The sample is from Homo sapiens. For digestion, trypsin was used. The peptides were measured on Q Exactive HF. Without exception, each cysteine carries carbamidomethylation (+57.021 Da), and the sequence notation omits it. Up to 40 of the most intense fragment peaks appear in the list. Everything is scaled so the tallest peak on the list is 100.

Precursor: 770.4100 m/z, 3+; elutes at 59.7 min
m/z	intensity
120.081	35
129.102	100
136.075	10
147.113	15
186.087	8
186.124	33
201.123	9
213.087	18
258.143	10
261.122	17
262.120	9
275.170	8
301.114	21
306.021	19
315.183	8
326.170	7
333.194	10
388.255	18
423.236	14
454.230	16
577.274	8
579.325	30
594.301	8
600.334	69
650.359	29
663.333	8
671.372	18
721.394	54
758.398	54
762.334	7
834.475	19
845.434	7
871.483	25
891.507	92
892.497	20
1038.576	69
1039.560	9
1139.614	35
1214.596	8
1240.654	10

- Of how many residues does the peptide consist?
  Its length is 20 residues.

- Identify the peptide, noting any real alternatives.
  GKFNFPYKIDDILSAPDLQK
Probability correct: 99%

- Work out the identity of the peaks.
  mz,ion
147.113,y1+
275.170,y2+
388.255,y3+
600.334,y5+
671.372,y6+
758.398,y7+
871.483,y8+
186.124,b2+
333.194,b3+
594.301,b5+
663.333,b11++
129.102,y1-H2O+
258.143,y2-NH3+
315.183,b3-H2O+
577.274,b5-NH3+
326.170,int. PDL
454.230,int. PDLQ
120.081,immonium F
136.075,immonium Y

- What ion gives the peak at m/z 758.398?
  At m/z 758.398: y7+, corresponding to the last 7 residues (SAPDLQK), charge 1+.

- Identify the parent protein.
  Armadillo repeat-containing X-linked protein 1 (ARMCX1, Q9P291), residues 190 to 209.

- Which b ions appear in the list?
  b2, b3, b5 and b11.